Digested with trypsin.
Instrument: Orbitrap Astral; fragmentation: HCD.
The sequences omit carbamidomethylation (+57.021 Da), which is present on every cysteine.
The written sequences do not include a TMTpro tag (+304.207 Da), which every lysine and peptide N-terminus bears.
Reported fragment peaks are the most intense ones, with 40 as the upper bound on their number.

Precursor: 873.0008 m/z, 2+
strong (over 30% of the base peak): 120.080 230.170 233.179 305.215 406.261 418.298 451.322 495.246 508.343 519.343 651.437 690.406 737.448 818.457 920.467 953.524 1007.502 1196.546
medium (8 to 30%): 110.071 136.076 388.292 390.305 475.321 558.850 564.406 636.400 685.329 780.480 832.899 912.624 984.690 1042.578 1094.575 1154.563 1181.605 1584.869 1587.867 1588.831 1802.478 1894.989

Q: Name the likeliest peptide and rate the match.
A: {"LGLDDFESLK": 0.99}

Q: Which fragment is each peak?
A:
- 120.080: immonium F
- 305.215: whole tag
- 390.305: a1
- 418.298: b1
- 451.322: y1
- 475.321: b2
- 564.406: y2
- 651.437: y3
- 780.480: y4
- 818.457: b5
- 1042.578: y6
- 1094.575: b7
- 1181.605: b8

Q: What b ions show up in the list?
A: b1, b2, b5, b7 and b8.

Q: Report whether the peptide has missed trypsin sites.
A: No missed cleavages.

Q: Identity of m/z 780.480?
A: What appears at m/z 780.480 is y4, namely the last 4 residues (ESLK), charge 1+.